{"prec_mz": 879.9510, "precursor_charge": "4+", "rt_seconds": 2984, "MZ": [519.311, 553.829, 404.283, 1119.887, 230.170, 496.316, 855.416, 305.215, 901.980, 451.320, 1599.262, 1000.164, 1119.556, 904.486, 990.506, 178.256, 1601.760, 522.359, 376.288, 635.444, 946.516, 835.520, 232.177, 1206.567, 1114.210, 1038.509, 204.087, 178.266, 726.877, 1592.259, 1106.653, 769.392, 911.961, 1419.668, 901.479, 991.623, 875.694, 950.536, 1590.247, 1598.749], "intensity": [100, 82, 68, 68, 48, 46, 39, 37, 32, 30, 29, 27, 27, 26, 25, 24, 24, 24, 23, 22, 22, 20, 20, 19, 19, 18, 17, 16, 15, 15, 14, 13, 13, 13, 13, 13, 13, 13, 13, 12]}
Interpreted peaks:
| m/z | ion |
|---|---|
| 451.320 | y1 |
| 522.359 | y2 |
| 635.444 | y3 |
| 835.520 | y5 |
| 991.623 | y6 |
| 496.316 | y6 2+ |
| 1106.653 | y7 |
| 553.829 | y7 2+ |
| 726.877 | y10 2+ |
| 904.486 | y13 2+ |
| 990.506 | y15 2+ |
| 1000.164 | y20 3+ |
| 1038.509 | y21 3+ |
| 404.283 | b1 |
| 519.311 | b2 |
| 769.392 | b7 2+ |
| 855.416 | b9 2+ |
| 911.961 | b10 2+ |
| 376.288 | a1 |
| 875.694 | parent-NH3 4+ |
| 305.215 | tag ion |
Top hit: [TMTpro]-VN[Deamidated]K[TMTpro]EC[Carbamidomethyl]C[Carbamidomethyl]HGDLLEC[Carbamidomethyl]ADDRAELAK[TMTpro]
Match probability: 98%
Alternatives: n/a
Mods: a TMTpro tag on the N-terminus, deamidation on N2, a TMTpro tag on K3, carbamidomethylation on C5, carbamidomethylation on C6, carbamidomethylation on C13 and a TMTpro tag on K22
Chemical formula: C128[13C]21H245N35[15N]6O49S3
Monoisotopic mass: 3515.7629 Da
Explained intensity: 60%
Bond coverage: 12 of 21
From protein: Albumin (Alb, P07724)
Location: 265-286
Order not shown by the fragments: K3-H7, G8-D9, L11-E12, C13-D15, A18-E19

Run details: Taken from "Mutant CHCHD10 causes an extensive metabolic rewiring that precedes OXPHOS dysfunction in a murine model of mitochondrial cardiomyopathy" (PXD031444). Source species: Mus musculus. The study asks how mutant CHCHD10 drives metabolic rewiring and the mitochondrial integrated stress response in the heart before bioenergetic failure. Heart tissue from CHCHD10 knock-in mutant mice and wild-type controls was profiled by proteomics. Recorded for this sample: material: heart. The sample was digested using trypsin. Instrument: Orbitrap Fusion Lumos; fragmentation: HCD.